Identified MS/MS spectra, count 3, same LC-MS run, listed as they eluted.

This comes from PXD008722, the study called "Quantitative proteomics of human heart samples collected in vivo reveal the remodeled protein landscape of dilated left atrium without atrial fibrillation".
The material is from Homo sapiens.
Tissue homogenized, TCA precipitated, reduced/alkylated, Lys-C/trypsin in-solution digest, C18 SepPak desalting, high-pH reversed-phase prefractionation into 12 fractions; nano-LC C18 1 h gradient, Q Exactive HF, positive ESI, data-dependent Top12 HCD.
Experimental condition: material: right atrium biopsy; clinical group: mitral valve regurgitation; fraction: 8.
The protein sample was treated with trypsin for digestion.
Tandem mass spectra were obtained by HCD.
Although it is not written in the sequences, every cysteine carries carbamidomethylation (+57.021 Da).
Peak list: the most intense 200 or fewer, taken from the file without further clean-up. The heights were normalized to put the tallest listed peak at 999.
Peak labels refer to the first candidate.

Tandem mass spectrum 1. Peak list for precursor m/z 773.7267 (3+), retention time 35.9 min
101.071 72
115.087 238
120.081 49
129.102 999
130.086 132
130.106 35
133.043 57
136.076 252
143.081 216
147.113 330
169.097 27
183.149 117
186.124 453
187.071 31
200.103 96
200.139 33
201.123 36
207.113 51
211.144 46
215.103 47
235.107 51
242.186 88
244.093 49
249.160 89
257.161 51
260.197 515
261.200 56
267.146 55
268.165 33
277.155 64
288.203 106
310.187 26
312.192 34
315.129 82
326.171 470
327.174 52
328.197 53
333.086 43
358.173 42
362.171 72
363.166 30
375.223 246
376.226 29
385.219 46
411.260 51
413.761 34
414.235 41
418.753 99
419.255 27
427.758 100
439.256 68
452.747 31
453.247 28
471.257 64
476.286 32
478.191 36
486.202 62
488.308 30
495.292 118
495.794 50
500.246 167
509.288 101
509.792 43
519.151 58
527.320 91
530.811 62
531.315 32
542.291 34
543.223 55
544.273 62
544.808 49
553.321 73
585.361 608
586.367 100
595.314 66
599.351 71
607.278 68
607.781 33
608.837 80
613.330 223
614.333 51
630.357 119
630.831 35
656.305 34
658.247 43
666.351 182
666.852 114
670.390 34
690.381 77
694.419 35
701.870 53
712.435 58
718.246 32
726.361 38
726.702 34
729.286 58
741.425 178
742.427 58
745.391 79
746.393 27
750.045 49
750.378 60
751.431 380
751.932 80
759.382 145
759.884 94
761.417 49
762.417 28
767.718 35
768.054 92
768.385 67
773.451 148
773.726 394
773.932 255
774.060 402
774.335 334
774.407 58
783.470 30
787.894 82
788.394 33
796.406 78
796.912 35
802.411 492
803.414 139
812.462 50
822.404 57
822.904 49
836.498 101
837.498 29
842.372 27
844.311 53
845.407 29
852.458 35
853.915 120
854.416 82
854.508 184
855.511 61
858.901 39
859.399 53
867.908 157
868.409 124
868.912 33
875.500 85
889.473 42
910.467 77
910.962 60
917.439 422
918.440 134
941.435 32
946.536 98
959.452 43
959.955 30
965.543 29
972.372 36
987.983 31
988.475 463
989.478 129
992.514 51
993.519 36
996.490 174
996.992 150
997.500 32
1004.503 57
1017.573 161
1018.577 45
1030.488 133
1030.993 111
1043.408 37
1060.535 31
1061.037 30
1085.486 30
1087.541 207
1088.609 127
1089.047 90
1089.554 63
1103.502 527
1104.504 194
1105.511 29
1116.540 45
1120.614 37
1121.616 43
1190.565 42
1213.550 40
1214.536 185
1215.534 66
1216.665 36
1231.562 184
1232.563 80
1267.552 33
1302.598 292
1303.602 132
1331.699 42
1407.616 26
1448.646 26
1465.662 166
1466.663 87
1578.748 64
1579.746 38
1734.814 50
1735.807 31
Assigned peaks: [(101.071, "imm(Q)"), (115.087, "a_2"), (129.102, "y_1-H2O"), (130.086, "y_1-NH3"), (130.106, "y_1-H2O M+1"), (133.043, "imm(C(cam))"), (136.076, "imm(Y)"), (143.081, "b_2"), (147.113, "y_1"), (183.149, "internal-PI-CO"), (186.124, "internal-GK"), (187.071, "internal-DA"), (200.103, "b_3"), (207.113, "internal-YA-CO"), (211.144, "internal-PI"), (235.107, "internal-YA"), (242.186, "y_2-H2O"), (244.093, "internal-QD"), (249.160, "internal-LY-CO"), (257.161, "internal-AGK"), (260.197, "y_2"), (261.200, "y_2 M+1"), (277.155, "internal-LY"), (310.187, "b_4-H2O"), (315.129, "internal-AQD"), (326.171, "internal-PID"), (327.174, "internal-PID M+1"), (328.197, "b_4"), (333.086, "internal-DGC"), (358.173, "internal-GKGD"), (363.166, "internal-YAQ"), (375.223, "y_3"), (376.226, "y_3 M+1"), (385.219, "b_5"), (414.235, "internal-KGDL"), (418.753, "b_9-H2O^2+"), (419.255, "b_9-H2O^2+ M+1"), (427.758, "b_9^2+"), (439.256, "internal-PIDI"), (476.286, "internal-KLYA"), (478.191, "internal-YAQD"), (486.202, "internal-CPID"), (488.308, "y_4"), (500.246, "b_6"), (509.288, "b_10^2+"), (509.792, "b_10^2+ M+1"), (544.808, "b_11^2+"), (585.361, "y_5"), (586.367, "y_5 M+1"), (595.314, "b_7-H2O"), (607.278, "y_11-H2O^2+"), (607.781, "y_11-H2O^2+ M+1"), (608.837, "b_12^2+"), (613.330, "b_7"), (614.333, "b_7 M+1"), (666.351, "b_13^2+"), (666.852, "b_13^2+ M+1"), (701.870, "b_14^2+"), (741.425, "b_8"), (742.427, "b_8 M+1"), (745.391, "y_6"), (746.393, "y_6 M+1"), (750.045, "y_21^3+"), (750.378, "y_21^3+ M+1"), (759.382, "b_15^2+"), (759.884, "b_15^2+ M+1"), (767.718, "prec-H2O^3+"), (768.054, "prec-NH3^3+"), (768.385, "prec-NH3^3+ M+1"), (773.726, "prec^3+"), (774.060, "prec^3+ M+1"), (787.894, "b_16^2+"), (788.394, "b_16^2+ M+1"), (802.411, "y_7"), (803.414, "y_7 M+1"), (836.498, "b_9-H2O"), (837.498, "b_9-H2O M+1"), (845.407, "y_15-NH3^2+"), (854.508, "b_9"), (855.511, "b_9 M+1"), (858.901, "b_17-H2O^2+"), (859.399, "b_17-NH3^2+"), (867.908, "b_17^2+"), (868.409, "b_17^2+ M+1"), (868.912, "b_17^2+ M+2"), (910.467, "y_16^2+"), (910.962, "y_16^2+ M+1"), (917.439, "y_8"), (918.440, "y_8 M+1"), (987.983, "y_18-NH3^2+"), (988.475, "y_9"), (989.478, "y_9 M+1"), (996.490, "y_18^2+"), (996.992, "y_18^2+ M+1"), (997.500, "y_18^2+ M+2"), (1017.573, "b_10"), (1018.577, "b_10 M+1"), (1030.488, "b_20^2+"), (1030.993, "b_20^2+ M+1"), (1060.535, "y_19^2+"), (1061.037, "y_19^2+ M+1"), (1085.486, "y_10-H2O"), (1088.609, "b_11"), (1089.047, "y_20^2+"), (1089.554, "y_20^2+ M+1"), (1103.502, "y_10"), (1104.504, "y_10 M+1"), (1105.511, "y_10 M+2"), (1213.550, "y_11-H2O"), (1214.536, "y_11-NH3"), (1215.534, "y_11-NH3 M+1"), (1216.665, "b_12"), (1231.562, "y_11"), (1232.563, "y_11 M+1"), (1302.598, "y_12"), (1303.602, "y_12 M+1"), (1331.699, "b_13"), (1448.646, "y_13-NH3"), (1465.662, "y_13"), (1466.663, "y_13 M+1"), (1578.748, "y_14"), (1579.746, "y_14 M+1"), (1734.814, "b_17"), (1735.807, "b_17 M+1")]
Likeliest peptide: AAGKGDLKLYAQDADGCPIDIK
Certainty: near certain
Other contenders: nothing close

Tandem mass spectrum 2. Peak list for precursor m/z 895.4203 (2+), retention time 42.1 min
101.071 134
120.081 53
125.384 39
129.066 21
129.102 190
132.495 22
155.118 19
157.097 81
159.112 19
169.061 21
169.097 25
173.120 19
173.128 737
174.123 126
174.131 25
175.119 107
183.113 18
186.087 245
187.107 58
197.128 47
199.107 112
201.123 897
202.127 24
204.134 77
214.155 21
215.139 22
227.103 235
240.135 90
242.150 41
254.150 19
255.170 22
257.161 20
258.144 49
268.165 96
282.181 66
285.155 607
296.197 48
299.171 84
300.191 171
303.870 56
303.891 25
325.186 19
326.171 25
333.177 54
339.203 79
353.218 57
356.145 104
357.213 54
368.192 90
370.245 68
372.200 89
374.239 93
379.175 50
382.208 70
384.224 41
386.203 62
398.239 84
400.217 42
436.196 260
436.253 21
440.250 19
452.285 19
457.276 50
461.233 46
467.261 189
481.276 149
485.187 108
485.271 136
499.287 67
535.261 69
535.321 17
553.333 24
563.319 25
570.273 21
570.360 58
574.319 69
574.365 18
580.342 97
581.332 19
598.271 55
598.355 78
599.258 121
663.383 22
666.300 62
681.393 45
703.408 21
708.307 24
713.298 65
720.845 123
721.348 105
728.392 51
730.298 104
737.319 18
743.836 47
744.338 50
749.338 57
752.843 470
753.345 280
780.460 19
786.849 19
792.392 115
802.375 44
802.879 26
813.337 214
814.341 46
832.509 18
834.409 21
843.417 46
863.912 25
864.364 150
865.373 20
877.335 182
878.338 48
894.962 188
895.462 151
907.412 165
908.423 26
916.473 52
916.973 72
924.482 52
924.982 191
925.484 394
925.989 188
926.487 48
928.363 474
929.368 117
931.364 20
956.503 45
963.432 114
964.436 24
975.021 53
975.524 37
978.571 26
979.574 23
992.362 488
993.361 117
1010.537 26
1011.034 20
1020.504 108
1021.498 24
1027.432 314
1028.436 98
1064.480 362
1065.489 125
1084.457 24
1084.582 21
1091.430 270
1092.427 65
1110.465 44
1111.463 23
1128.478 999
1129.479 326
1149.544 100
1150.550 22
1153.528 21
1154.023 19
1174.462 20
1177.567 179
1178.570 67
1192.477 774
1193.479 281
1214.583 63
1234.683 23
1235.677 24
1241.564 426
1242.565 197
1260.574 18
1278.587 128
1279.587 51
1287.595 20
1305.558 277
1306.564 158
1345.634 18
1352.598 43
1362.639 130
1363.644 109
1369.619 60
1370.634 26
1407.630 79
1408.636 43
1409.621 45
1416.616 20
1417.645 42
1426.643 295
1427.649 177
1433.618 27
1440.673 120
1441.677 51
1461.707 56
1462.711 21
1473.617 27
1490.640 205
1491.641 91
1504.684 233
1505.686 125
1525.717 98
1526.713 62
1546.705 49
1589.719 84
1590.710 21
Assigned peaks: [(101.071, "imm(Q)"), (173.128, "a_2"), (174.131, "a_2 M+1"), (175.119, "y_1"), (183.113, "b_2-H2O"), (201.123, "b_2"), (202.127, "b_2 M+1"), (282.181, "b_3-H2O"), (285.155, "internal-VGQ"), (299.171, "internal-GQI"), (300.191, "b_3"), (339.203, "b_4-H2O"), (357.213, "b_4"), (372.200, "y_4-CH4SO"), (379.175, "y_3"), (384.224, "internal-VVGQ"), (398.239, "internal-VGQI"), (400.217, "internal-GQIT"), (436.196, "y_4"), (457.276, "a_5"), (467.261, "b_5-H2O"), (485.271, "b_5"), (535.261, "y_5-CH4SO"), (570.360, "a_6"), (580.342, "b_6-H2O"), (581.332, "b_6-NH3"), (598.355, "b_6"), (599.258, "y_5"), (666.300, "y_6-CH4SO"), (681.393, "b_7-H2O"), (708.307, "y_12-H2O^2+"), (730.298, "y_6"), (780.460, "b_8-H2O"), (786.849, "y_14-NH3^2+"), (813.337, "y_7-CH4SO"), (814.341, "y_7-CH4SO M+1"), (877.335, "y_7"), (878.338, "y_7 M+1"), (928.363, "y_8-CH4SO"), (929.368, "y_8-CH4SO M+1"), (992.362, "y_8"), (993.361, "y_8 M+1"), (1027.432, "y_9-CH4SO"), (1028.436, "y_9-CH4SO M+1"), (1091.430, "y_9"), (1092.427, "y_9 M+1"), (1128.478, "y_10-CH4SO"), (1129.479, "y_10-CH4SO M+1"), (1174.462, "y_10-H2O"), (1192.477, "y_10"), (1193.479, "y_10 M+1"), (1241.564, "y_11-CH4SO"), (1242.565, "y_11-CH4SO M+1"), (1305.558, "y_11"), (1306.564, "y_11 M+1"), (1369.619, "y_12-CH4SO"), (1370.634, "y_12-CH4SO M+1"), (1426.643, "y_13-CH4SO"), (1427.649, "y_13-CH4SO M+1"), (1433.618, "y_12"), (1473.617, "y_13-NH3"), (1490.640, "y_13"), (1491.641, "y_13 M+1"), (1525.717, "y_14-CH4SO"), (1526.713, "y_14-CH4SO M+1"), (1589.719, "y_14"), (1590.710, "y_14 M+1")]
Likeliest peptide: TVVGQITVDM[+15.9949]MYGGM[+15.9949]R
Certainty: very likely
Other contenders: TVVGQITVDMM[+15.9949]YGGM[+15.9949]R (long shot)
The site of the modification is ambiguous.
Probably co-isolated: VSVPEEELDAM[+15.9949]LQEGK (2+, m/z 895.43): b_2 187.107, y_2 204.134, y_3 333.177, y_4 461.233, y_5 574.319, y_7 792.392, y_8 907.412, y_9 1020.504, y_10 1149.544, y_11 1278.587, y_12 1407.630, y_13 1504.684

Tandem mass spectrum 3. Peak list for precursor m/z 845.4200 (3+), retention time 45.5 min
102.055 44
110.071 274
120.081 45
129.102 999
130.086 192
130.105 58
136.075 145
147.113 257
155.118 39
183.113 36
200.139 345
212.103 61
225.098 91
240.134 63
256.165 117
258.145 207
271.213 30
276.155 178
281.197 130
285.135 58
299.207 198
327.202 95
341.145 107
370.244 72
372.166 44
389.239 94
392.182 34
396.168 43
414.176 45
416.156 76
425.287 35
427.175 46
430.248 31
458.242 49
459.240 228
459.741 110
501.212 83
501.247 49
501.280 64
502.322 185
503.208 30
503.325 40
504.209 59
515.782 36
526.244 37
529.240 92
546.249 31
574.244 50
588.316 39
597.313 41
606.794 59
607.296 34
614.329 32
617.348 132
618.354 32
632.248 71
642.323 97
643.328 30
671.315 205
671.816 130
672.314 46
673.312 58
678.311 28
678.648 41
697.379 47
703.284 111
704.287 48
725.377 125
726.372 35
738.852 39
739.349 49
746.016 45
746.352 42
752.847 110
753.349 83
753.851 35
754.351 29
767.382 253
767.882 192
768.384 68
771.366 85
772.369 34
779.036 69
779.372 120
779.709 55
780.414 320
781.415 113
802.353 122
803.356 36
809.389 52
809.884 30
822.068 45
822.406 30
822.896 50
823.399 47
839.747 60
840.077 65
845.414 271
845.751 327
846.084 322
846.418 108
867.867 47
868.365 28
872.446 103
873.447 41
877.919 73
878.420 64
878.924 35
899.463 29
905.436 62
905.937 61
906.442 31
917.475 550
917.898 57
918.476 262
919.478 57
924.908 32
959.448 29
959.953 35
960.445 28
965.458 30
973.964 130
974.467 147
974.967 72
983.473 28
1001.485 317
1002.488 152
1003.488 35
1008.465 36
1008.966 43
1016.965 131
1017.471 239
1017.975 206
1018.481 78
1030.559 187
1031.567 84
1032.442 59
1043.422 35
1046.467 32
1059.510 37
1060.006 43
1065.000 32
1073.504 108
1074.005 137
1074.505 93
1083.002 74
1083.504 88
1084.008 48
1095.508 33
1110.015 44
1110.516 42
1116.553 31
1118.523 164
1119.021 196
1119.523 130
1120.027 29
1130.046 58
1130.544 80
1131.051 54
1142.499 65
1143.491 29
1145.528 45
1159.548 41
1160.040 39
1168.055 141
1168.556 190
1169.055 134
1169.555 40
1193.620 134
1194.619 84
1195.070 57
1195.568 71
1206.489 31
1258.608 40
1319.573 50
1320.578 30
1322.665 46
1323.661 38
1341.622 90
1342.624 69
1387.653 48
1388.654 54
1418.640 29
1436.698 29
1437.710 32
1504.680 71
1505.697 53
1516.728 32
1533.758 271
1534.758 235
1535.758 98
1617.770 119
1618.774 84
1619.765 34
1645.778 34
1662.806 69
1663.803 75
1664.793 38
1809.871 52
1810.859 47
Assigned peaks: [(102.055, "imm(E)"), (110.071, "imm(H)"), (120.081, "imm(F)"), (129.102, "y_1-H2O"), (130.086, "y_1-NH3"), (130.105, "y_1-H2O M+1"), (136.075, "imm(Y)"), (147.113, "y_1"), (183.113, "b_2-NH3"), (200.139, "b_2"), (212.103, "internal-PN"), (225.098, "internal-SH"), (258.145, "y_2-H2O"), (271.213, "a_3"), (276.155, "y_2"), (281.197, "b_3-H2O"), (285.135, "internal-HF"), (299.207, "b_3"), (341.145, "internal-EPN"), (370.244, "b_4"), (372.166, "internal-SHF"), (389.239, "y_3"), (392.182, "internal-YDL"), (396.168, "internal-HFE-H2O"), (414.176, "internal-HFE"), (416.156, "internal-HYD"), (427.175, "internal-AMSH"), (430.248, "internal-KVAM"), (459.240, "y_7^2+"), (459.741, "y_7^2+ M+1"), (501.212, "internal-SHFE"), (501.247, "b_9^2+"), (501.280, "b_5"), (502.322, "y_4"), (503.208, "internal-MSHF"), (503.325, "y_4 M+1"), (504.209, "internal-PNEY"), (515.782, "y_8^2+"), (529.240, "internal-IHYD"), (588.316, "b_6"), (597.313, "y_9^2+"), (606.794, "b_11^2+"), (607.296, "b_11^2+ M+1"), (617.348, "y_5"), (618.354, "y_5 M+1"), (671.315, "b_12^2+"), (671.816, "b_12^2+ M+1"), (672.314, "b_12^2+ M+2"), (697.379, "a_7"), (725.377, "b_7"), (746.016, "y_18^3+"), (746.352, "y_18^3+ M+1"), (752.847, "b_13^2+"), (753.349, "b_13^2+ M+1"), (753.851, "b_13^2+ M+2"), (754.351, "internal-PNEYIH"), (767.382, "y_12^2+"), (767.882, "y_12^2+ M+1"), (768.384, "y_12^2+ M+2"), (779.036, "y_19^3+"), (779.372, "y_19^3+ M+1"), (779.709, "y_19^3+ M+2"), (780.414, "y_6"), (781.415, "y_6 M+1"), (809.389, "b_14^2+"), (809.884, "b_14^2+ M+1"), (822.896, "y_13-H2O^2+"), (823.399, "y_13-H2O^2+ M+1"), (839.747, "prec-NH3^3+"), (840.077, "prec-NH3^3+ M+1"), (845.414, "prec^3+"), (845.751, "prec^3+ M+1"), (846.084, "prec^3+ M+2"), (846.418, "prec^3+ M+3"), (872.446, "b_8"), (873.447, "b_8 M+1"), (877.919, "b_15^2+"), (878.420, "b_15^2+ M+1"), (878.924, "b_15^2+ M+2"), (899.463, "y_7-H2O"), (905.436, "y_14^2+"), (905.937, "y_14^2+ M+1"), (906.442, "y_14^2+ M+2"), (917.475, "y_7"), (918.476, "y_7 M+1"), (919.478, "y_7 M+2"), (959.448, "b_16^2+"), (959.953, "b_16^2+ M+1"), (965.458, "y_15-NH3^2+"), (973.964, "y_15^2+"), (974.467, "y_15^2+ M+1"), (974.967, "y_15^2+ M+2"), (983.473, "b_9-H2O"), (1001.485, "b_9"), (1002.488, "b_9 M+1"), (1003.488, "b_9 M+2"), (1016.965, "b_17^2+"), (1017.471, "b_17^2+ M+1"), (1017.975, "b_17^2+ M+2"), (1018.481, "b_17^2+ M+3"), (1030.559, "y_8"), (1031.567, "y_8 M+1"), (1065.000, "b_18-NH3^2+"), (1073.504, "b_18^2+"), (1074.005, "b_18^2+ M+1"), (1074.505, "b_18^2+ M+2"), (1083.002, "y_17^2+"), (1083.504, "y_17^2+ M+1"), (1084.008, "y_17^2+ M+2"), (1110.015, "y_18-NH3^2+"), (1110.516, "y_18-NH3^2+ M+1"), (1118.523, "y_18^2+"), (1119.021, "y_18^2+ M+1"), (1119.523, "y_18^2+ M+2"), (1120.027, "y_18^2+ M+3"), (1130.046, "b_19^2+"), (1130.544, "b_19^2+ M+1"), (1131.051, "b_19^2+ M+2"), (1159.548, "y_19-NH3^2+"), (1160.040, "y_19-NH3^2+ M+1"), (1168.055, "y_19^2+"), (1168.556, "y_19^2+ M+1"), (1169.055, "y_19^2+ M+2"), (1169.555, "y_19^2+ M+3"), (1193.620, "y_9"), (1194.619, "y_9 M+1"), (1322.665, "y_10"), (1323.661, "y_10 M+1"), (1341.622, "b_12"), (1342.624, "b_12 M+1"), (1436.698, "y_11"), (1437.710, "y_11 M+1"), (1504.680, "b_13"), (1516.728, "y_12-NH3"), (1533.758, "y_12"), (1534.758, "y_12 M+1"), (1535.758, "y_12 M+2"), (1617.770, "b_14"), (1618.774, "b_14 M+1"), (1619.765, "b_14 M+2"), (1645.778, "y_13-NH3"), (1662.806, "y_13"), (1663.803, "y_13 M+1"), (1664.793, "y_13 M+2"), (1809.871, "y_14")]
Likeliest peptide: AKVAMSHFEPNEYIHYDLLEK
Certainty: near certain
Other contenders: nothing close